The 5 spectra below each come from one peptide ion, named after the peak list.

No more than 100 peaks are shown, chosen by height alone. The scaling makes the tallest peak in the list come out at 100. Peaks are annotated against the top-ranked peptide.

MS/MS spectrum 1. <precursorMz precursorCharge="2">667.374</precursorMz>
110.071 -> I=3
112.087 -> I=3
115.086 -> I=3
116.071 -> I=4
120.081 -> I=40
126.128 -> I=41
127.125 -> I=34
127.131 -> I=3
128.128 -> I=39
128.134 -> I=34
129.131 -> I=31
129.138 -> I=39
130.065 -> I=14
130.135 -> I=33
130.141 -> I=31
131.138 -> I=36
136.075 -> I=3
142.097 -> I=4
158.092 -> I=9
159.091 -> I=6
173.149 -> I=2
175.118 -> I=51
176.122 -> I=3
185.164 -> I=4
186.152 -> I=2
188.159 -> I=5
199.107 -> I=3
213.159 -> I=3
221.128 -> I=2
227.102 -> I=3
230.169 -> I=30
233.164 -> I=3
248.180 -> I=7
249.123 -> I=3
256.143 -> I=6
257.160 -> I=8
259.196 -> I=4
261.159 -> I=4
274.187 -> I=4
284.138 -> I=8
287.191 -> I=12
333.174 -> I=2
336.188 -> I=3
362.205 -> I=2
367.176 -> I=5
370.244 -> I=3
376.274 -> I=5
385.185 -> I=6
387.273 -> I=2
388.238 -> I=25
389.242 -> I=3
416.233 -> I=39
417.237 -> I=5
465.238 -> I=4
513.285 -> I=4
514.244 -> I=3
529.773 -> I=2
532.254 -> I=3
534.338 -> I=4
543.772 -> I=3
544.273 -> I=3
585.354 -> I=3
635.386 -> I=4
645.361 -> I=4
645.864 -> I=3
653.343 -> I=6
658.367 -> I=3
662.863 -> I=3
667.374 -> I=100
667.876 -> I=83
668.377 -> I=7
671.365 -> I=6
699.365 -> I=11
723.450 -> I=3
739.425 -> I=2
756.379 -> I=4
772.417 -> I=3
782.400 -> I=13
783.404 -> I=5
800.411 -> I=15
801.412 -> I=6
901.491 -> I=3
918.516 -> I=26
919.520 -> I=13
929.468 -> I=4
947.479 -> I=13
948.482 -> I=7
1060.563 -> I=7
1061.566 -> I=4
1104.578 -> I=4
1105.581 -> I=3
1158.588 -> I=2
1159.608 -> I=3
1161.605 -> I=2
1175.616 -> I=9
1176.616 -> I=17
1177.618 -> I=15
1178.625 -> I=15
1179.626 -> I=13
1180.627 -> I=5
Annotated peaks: imm(R-17) = 112.087, imm(F) = 120.081, reporter ion = 126.128, reporter ion = 127.125, reporter ion = 127.131, reporter ion = 128.128, reporter ion = 128.134, reporter ion = 129.131, reporter ion = 129.138, reporter ion = 130.135, reporter ion = 130.141, reporter ion = 131.138, y1-17 = 158.092, imm(W) = 159.091, y1 = 175.118, y1 iso1 = 176.122, internal LV-28 = 185.164, internal EP-28 = 199.107, internal LV = 213.159, internal TF-28 = 221.128, internal EP = 227.102, tag ion = 230.169, internal FL-28 = 233.164, internal TF = 249.123, internal PW-28 = 256.143, y2-17 = 257.160, a1 = 259.196, internal FL = 261.159, y2 = 274.187, internal PW = 284.138, b1 = 287.191, internal TFL = 362.205, internal PWT-18 = 367.176, y3-17 = 370.244, internal PWT = 385.185, y3 = 387.273, a2 = 388.238, a2 iso1 = 389.242, b2 = 416.233, b2 iso1 = 417.237, b3 = 513.285, internal PWTF = 532.254, y4 = 534.338, y5 = 635.386, prec-18^2+ = 658.367, prec^2+ = 667.374, prec^2+ iso1 = 667.876, prec^2+ iso2 = 668.377, a4 = 671.365, b4 = 699.365, a5 = 772.417, b5-18 = 782.400, b5-18 iso1 = 783.404, b5 = 800.411, b5 iso1 = 801.412, y7-17 = 901.491, y7 = 918.516, y7 iso1 = 919.520, b6-18 = 929.468, b6 = 947.479, b6 iso1 = 948.482, b7 = 1060.563, b7 iso1 = 1061.566
Peptide call: (tmt)-GEPWTFLVR, 99%

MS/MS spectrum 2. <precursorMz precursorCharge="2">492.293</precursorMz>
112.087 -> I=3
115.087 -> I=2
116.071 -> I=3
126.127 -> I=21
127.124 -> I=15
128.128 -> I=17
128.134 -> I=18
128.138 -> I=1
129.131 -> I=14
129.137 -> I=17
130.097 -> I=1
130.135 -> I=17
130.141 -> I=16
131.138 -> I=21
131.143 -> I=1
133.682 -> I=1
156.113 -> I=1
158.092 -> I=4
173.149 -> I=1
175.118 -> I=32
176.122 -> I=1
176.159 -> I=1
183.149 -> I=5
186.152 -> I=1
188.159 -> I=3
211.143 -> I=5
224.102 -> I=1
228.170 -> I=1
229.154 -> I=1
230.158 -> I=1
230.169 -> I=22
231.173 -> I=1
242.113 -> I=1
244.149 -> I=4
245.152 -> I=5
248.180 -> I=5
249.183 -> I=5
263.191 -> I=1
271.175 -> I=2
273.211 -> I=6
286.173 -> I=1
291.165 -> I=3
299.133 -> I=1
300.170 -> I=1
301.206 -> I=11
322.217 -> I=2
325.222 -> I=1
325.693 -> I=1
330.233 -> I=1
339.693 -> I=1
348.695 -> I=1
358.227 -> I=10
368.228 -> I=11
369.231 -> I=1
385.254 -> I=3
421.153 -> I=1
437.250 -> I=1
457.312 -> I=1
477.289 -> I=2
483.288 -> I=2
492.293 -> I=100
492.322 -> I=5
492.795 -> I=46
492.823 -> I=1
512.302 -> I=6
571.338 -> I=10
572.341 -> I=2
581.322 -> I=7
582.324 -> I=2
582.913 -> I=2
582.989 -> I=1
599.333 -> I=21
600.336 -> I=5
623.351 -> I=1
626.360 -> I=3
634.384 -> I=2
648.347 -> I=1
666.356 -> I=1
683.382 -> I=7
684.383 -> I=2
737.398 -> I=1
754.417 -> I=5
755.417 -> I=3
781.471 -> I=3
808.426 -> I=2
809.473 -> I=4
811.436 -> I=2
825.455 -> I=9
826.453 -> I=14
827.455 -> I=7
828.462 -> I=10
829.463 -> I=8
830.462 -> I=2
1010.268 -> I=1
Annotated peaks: imm(R-17) = 112.087, reporter ion = 126.127, reporter ion = 127.124, reporter ion = 128.128, reporter ion = 128.134, reporter ion = 128.138, reporter ion = 129.131, reporter ion = 129.137, reporter ion = 130.135, reporter ion = 130.141, reporter ion = 131.138, reporter ion = 131.143, y1-17 = 158.092, y1 = 175.118, y1 iso1 = 176.122, internal PL-28 = 183.149, internal PL = 211.143, internal PGS-18 = 224.102, tag ion = 230.169, tag ion iso1 = 231.173, internal PGS = 242.113, y2-17 = 271.175, a1 = 273.211, internal GPGS = 299.133, b1 = 301.206, a2 = 330.233, b2 = 358.227, y3-17 = 368.228, y3-17 iso1 = 369.231, y3 = 385.254, prec-18^2+ = 483.288, prec^2+ = 492.293, prec^2+ iso1 = 492.795, b4 = 512.302, a5 = 571.338, a5 iso1 = 572.341, b5-18 = 581.322, b5-18 iso1 = 582.324, b5 = 599.333, b5 iso1 = 600.336, y6 = 626.360, y7-17 = 666.356, y7 = 683.382, y7 iso1 = 684.383, a7 = 781.471, b7 = 809.473
Peptide call: (tmt)-AGPGSPLR, 90%

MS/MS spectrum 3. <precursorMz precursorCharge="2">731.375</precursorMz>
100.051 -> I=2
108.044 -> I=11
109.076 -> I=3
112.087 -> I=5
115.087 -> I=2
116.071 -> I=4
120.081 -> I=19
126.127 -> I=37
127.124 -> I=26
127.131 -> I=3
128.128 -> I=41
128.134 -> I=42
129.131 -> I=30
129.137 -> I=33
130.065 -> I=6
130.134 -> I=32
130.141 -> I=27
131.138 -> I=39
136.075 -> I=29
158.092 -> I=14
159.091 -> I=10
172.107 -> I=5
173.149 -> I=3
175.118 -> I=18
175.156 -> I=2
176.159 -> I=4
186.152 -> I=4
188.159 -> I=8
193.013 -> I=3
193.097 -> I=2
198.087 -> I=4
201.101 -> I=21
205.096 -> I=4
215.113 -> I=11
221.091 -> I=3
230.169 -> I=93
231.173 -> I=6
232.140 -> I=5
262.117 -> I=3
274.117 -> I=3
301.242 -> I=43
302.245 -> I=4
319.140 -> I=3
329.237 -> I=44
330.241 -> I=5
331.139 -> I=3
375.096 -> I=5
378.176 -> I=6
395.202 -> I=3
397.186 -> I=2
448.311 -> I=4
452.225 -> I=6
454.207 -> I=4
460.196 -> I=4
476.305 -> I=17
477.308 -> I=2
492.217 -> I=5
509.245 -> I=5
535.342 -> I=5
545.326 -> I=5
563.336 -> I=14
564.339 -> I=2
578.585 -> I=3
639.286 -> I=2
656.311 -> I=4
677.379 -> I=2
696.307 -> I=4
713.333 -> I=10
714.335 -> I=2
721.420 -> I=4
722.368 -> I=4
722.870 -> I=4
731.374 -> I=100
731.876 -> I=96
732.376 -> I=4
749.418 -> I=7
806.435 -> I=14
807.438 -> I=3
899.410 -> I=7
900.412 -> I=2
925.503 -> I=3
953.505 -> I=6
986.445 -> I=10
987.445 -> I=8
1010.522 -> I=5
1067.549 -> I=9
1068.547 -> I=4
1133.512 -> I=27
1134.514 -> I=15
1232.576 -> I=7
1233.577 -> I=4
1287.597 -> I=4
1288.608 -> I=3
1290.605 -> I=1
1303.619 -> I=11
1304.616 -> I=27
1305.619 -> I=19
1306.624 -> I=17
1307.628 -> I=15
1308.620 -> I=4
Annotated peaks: imm(R-17) = 112.087, imm(F) = 120.081, reporter ion = 126.127, reporter ion = 127.124, reporter ion = 127.131, reporter ion = 128.128, reporter ion = 128.134, reporter ion = 129.131, reporter ion = 129.137, reporter ion = 130.134, reporter ion = 130.141, reporter ion = 131.138, imm(Y) = 136.075, y1-17 = 158.092, imm(W) = 159.091, y1 = 175.118, internal GY-28 = 193.097, internal GF = 205.096, y2-17 = 215.113, internal GY = 221.091, tag ion = 230.169, tag ion iso1 = 231.173, y2 = 232.140, internal GFG = 262.117, internal SW = 274.117, a1 = 301.242, a1 iso1 = 302.245, internal GFGG = 319.140, b1 = 329.237, b1 iso1 = 330.241, internal SWG = 331.139, y3-17 = 378.176, y3 = 395.202, a2 = 448.311, y4 = 452.225, b2 = 476.305, b2 iso1 = 477.308, y5-17 = 492.217, y5 = 509.245, a3 = 535.342, b3-18 = 545.326, b3 = 563.336, b3 iso1 = 564.339, y6-17 = 639.286, y6 = 656.311, y7-17 = 696.307, y7 = 713.333, y7 iso1 = 714.335, a4 = 721.420, prec-18^2+ = 722.368, prec-18^2+ iso1 = 722.870, prec^2+ = 731.374, prec^2+ iso1 = 731.876, prec^2+ iso2 = 732.376, b4 = 749.418, b5 = 806.435, b5 iso1 = 807.438, y8 = 899.410, y8 iso1 = 900.412, b6 = 953.505, y9 = 986.445, y9 iso1 = 987.445, b7 = 1010.522, b8 = 1067.549, b8 iso1 = 1068.547, y10 = 1133.512, y10 iso1 = 1134.514
Peptide call: (tmt)-VFSWGFGGYGR, 99%

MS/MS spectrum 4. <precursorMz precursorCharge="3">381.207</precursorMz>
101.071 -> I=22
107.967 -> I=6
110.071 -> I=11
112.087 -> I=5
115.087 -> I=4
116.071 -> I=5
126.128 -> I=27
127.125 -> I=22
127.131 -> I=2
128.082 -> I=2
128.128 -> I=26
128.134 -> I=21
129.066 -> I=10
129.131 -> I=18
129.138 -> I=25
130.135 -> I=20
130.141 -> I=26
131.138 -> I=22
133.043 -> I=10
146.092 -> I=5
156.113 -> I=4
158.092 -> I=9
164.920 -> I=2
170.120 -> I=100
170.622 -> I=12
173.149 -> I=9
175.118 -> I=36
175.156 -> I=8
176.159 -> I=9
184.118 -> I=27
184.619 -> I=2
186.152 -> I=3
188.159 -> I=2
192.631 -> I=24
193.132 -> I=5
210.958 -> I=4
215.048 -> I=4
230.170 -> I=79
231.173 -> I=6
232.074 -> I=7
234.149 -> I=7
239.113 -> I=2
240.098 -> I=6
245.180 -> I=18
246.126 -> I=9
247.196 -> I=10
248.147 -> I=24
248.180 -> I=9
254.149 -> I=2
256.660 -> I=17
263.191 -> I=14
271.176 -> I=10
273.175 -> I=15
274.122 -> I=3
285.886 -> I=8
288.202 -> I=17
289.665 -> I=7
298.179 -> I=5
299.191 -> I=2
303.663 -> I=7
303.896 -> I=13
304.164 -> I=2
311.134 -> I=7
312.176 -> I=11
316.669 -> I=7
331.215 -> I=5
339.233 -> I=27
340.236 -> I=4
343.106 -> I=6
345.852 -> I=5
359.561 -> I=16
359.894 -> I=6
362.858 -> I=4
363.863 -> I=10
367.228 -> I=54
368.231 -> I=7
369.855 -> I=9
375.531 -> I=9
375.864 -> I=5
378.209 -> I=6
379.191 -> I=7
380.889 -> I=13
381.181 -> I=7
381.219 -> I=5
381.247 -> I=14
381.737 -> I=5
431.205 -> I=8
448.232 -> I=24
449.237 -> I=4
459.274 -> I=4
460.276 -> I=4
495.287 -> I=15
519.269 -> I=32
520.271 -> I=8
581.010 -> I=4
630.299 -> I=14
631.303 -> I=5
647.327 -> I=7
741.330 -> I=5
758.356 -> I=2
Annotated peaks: imm(Q) = 101.071, imm(H) = 110.071, imm(R-17) = 112.087, reporter ion = 126.128, reporter ion = 127.125, reporter ion = 127.131, reporter ion = 128.128, reporter ion = 128.134, reporter ion = 129.131, reporter ion = 129.138, reporter ion = 130.135, reporter ion = 130.141, reporter ion = 131.138, imm(C(cam)) = 133.043, y1-17 = 158.092, y1 = 175.118, b1^2+ = 184.118, b1^2+ iso1 = 184.619, tag ion = 230.170, tag ion iso1 = 231.173, b2^2+ = 248.147, y2-17 = 271.176, y2 = 288.202, b3-17^2+ = 303.663, b3-17^2+ iso1 = 304.164, b3^2+ = 312.176, a1 = 339.233, a1 iso1 = 340.236, b1 = 367.228, b1 iso1 = 368.231, prec-17^3+ = 375.531, prec-17^3+ iso1 = 375.864, y3-17 = 431.205, y3 = 448.232, y3 iso1 = 449.237, b2 = 495.287, y4 = 519.269, y4 iso1 = 520.271, y5-17 = 630.299, y5-17 iso1 = 631.303, y5 = 647.327, y6-17 = 758.356
Peptide call: (tmt)-HQQAC(cam)LR, 99%

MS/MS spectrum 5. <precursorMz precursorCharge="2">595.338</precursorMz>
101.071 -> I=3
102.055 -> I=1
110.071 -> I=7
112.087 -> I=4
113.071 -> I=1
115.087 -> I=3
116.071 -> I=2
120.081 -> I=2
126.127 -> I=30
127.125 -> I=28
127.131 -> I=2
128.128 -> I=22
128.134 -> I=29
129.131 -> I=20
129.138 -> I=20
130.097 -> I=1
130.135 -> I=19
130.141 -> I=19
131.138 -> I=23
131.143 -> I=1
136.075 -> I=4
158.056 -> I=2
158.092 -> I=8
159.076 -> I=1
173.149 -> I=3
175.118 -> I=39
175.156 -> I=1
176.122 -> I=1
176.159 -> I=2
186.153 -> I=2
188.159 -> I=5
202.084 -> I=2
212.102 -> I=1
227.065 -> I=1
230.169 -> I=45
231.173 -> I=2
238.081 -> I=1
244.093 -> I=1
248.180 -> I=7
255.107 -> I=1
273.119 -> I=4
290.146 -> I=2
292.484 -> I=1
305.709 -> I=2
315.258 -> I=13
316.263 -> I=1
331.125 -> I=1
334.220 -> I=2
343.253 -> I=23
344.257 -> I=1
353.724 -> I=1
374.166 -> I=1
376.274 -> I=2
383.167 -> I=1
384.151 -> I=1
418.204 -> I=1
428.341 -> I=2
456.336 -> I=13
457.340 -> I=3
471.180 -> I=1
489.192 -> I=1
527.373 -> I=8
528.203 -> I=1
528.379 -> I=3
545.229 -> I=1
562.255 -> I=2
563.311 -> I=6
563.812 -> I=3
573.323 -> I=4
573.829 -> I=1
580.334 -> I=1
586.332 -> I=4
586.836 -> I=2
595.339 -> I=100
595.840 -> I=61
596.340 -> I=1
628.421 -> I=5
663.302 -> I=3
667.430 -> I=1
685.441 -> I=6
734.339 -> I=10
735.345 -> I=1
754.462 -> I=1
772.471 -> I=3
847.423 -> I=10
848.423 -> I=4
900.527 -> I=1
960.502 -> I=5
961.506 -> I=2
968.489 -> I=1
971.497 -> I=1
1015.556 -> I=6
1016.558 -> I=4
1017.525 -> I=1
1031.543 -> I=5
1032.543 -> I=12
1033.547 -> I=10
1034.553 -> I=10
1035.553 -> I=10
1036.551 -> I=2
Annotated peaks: imm(Q) = 101.071, imm(R-17) = 112.087, reporter ion = 126.127, reporter ion = 127.125, reporter ion = 127.131, reporter ion = 128.128, reporter ion = 128.134, reporter ion = 129.131, reporter ion = 129.138, reporter ion = 130.135, reporter ion = 130.141, reporter ion = 131.138, reporter ion = 131.143, y1-17 = 158.092, internal TG = 159.076, y1 = 175.118, y1 iso1 = 176.122, tag ion = 230.169, tag ion iso1 = 231.173, internal QD = 244.093, y2-17 = 273.119, y2 = 290.146, a1 = 315.258, a1 iso1 = 316.263, internal SQD = 331.125, b1 = 343.253, b1 iso1 = 344.257, internal TGSQ = 374.166, y3 = 418.204, a2 = 428.341, b2 = 456.336, b2 iso1 = 457.340, b3 = 527.373, b3 iso1 = 528.379, y5-17 = 545.229, y5 = 562.255, prec-18^2+ = 586.332, prec-18^2+ iso1 = 586.836, prec^2+ = 595.339, prec^2+ iso1 = 595.840, prec^2+ iso2 = 596.340, b4 = 628.421, y6 = 663.302, b5-18 = 667.430, b5 = 685.441, y7 = 734.339, y7 iso1 = 735.345, b6-18 = 754.462, b6 = 772.471, y8 = 847.423, y8 iso1 = 848.423, b7 = 900.527, b8 = 1015.556, b8 iso1 = 1016.558
Peptide call: (tmt)-LLATGSQDR, 99%

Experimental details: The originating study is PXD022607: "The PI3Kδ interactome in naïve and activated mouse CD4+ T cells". The sample was taken from Mus musculus. Proteolysis was carried out with trypsin. Instrument used: Q Exactive Plus. Fragmentation used: HCD.